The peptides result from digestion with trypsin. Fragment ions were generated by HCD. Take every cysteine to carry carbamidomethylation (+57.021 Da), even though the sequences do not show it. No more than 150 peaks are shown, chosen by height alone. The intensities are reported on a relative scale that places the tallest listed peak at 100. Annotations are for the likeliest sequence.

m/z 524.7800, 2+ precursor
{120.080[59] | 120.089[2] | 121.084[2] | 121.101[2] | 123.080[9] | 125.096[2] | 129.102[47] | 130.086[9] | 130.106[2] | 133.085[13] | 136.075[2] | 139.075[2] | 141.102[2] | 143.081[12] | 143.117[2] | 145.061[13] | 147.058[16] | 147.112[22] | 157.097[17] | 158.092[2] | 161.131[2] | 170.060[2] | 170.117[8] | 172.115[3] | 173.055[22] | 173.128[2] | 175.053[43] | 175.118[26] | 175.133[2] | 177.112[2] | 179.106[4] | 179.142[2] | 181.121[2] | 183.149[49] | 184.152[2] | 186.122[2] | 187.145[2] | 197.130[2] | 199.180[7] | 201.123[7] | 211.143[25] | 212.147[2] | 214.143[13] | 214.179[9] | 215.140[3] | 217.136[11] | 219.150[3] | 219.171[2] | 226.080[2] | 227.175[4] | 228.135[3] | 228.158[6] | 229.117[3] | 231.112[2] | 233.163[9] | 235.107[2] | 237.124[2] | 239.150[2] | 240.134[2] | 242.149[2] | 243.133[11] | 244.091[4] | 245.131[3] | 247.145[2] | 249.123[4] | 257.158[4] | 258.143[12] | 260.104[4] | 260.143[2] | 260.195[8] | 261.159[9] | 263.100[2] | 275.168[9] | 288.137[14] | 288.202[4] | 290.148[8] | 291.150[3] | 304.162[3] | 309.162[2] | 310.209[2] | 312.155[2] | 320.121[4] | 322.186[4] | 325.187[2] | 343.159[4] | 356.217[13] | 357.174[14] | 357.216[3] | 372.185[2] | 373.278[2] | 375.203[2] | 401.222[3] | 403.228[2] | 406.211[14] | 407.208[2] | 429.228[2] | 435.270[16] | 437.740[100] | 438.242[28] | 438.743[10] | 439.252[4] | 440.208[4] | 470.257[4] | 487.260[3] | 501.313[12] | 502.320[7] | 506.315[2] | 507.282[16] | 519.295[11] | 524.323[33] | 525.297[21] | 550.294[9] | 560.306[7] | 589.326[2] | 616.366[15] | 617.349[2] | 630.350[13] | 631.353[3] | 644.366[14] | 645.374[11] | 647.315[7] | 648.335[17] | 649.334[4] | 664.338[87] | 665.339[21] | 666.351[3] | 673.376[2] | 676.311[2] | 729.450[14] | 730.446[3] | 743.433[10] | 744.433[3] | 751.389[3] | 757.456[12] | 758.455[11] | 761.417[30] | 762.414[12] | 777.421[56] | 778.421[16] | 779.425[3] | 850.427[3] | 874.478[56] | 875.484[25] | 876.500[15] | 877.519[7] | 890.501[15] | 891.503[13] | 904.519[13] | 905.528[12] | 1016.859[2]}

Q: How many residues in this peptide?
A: 8 amino acid residues.

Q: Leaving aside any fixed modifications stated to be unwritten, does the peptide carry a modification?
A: Yes. To be listed: carbamylation on the N-terminus.

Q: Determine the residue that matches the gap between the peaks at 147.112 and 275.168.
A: For a gap of 128.056, the match is glutamine (Q), with residue mass 128.059.

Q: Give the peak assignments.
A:
y1 147.112
y2 275.168
y3 406.211
y4 519.295
y5 648.335
y6 761.417
b1 175.053
b2 288.137
b3 401.222
y1-H2O 129.102
y1-NH3 130.086
y2-H2O 257.158
y2-NH3 258.143
a1 147.058
a2 260.143
y1-H2O 13C 130.106
y5 13C 649.334
y6 13C 762.414

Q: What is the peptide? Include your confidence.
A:
  [Carbamyl]-MILEIMQK	0.99

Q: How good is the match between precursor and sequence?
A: theoretical_mz=524.7801; error=-0.2 ppm.